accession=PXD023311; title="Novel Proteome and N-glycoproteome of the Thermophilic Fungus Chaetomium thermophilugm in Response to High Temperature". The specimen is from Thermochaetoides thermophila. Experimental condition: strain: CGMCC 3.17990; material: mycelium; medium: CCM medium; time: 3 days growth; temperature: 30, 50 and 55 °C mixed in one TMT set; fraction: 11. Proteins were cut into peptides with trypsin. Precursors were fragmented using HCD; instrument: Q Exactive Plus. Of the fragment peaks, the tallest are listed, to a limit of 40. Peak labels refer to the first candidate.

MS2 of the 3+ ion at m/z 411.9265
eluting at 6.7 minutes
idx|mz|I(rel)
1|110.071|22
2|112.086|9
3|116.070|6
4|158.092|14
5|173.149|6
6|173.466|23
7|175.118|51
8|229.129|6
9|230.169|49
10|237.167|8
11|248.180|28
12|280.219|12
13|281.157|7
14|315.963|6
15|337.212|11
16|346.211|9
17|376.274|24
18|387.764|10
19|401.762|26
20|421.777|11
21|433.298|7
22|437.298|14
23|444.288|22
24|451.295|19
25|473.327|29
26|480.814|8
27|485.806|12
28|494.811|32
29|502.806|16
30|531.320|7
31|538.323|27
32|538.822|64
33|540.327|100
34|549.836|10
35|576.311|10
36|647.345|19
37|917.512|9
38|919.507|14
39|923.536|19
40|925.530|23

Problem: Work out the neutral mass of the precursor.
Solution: Subtract 1.00728 from the m/z and multiply the result by 3: 1232.758 Da.

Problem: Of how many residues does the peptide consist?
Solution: 8 amino acid residues.

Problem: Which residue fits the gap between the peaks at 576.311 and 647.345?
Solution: Here the gap is 71.034, a match for alanine (A) with its residue mass of 71.037.

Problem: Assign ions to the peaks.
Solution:
175.12 → y1
576.31 → y6
647.35 → y7
401.76 → b4 2+
451.30 → b5 2+
494.81 → b6 2+
158.09 → y1-NH3
229.13 → y2-NH3
485.81 → b6-H2O 2+
112.09 → imm R-NH3
230.17 → tag ion

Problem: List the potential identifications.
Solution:
  (tmt)-K(tmt)AGSVSAR (99%)

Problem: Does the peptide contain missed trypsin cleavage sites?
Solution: 1, namely after K1.

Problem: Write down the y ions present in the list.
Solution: y1, y6 and y7.

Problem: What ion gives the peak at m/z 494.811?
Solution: The signal at m/z 494.811 is annotated b6 2+: the first 6 residues (KAGSVS), charge 2+.